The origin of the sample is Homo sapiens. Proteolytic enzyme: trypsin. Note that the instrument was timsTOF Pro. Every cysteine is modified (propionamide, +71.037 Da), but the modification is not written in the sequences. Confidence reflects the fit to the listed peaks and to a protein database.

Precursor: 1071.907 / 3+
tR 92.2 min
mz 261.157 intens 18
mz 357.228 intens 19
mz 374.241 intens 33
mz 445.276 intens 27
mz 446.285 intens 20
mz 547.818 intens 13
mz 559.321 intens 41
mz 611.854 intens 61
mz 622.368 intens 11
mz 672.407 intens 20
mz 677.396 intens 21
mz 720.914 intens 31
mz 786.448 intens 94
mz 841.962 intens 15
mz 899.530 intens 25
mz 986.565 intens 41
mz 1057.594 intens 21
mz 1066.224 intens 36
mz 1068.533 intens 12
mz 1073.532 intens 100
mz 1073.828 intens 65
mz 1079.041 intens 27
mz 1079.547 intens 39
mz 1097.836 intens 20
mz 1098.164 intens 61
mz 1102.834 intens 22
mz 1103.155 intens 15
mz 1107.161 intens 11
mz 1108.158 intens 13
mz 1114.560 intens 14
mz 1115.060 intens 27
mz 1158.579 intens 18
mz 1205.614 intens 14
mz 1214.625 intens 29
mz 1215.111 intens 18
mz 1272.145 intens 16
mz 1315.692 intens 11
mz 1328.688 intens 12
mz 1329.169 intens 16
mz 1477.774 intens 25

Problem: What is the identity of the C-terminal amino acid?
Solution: K = lysine.

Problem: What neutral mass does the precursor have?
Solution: In daltons, 3212.699, from (m/z − 1.00728) × 3.

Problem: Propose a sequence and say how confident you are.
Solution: RTVPPAVTGITFLSGGQSEEEASINLNAINK
Assignment confidence: 99%
Other contenders: none

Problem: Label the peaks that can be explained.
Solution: y2 261.157 | y3 374.241 | y4 445.276 | y5 559.321 | y6 672.407 | y7 786.448 | y8 899.530 | y9 986.565 | y10 1057.594 | y12 1315.692 | b3 357.228 | b6 622.368 | b13++ 677.396 | b14++ 720.914 | b17++ 841.962 | b21++ 1079.041 | b22++ 1114.560 | b24++ 1214.625 | b12-H2O++ 611.854 | b24-H2O++ 1205.614 | parent-NH3+++ 1066.224 | b21++ 13C 1079.547 | b22++ 13C 1115.060

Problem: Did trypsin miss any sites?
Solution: Number missed: 1, directly after R1.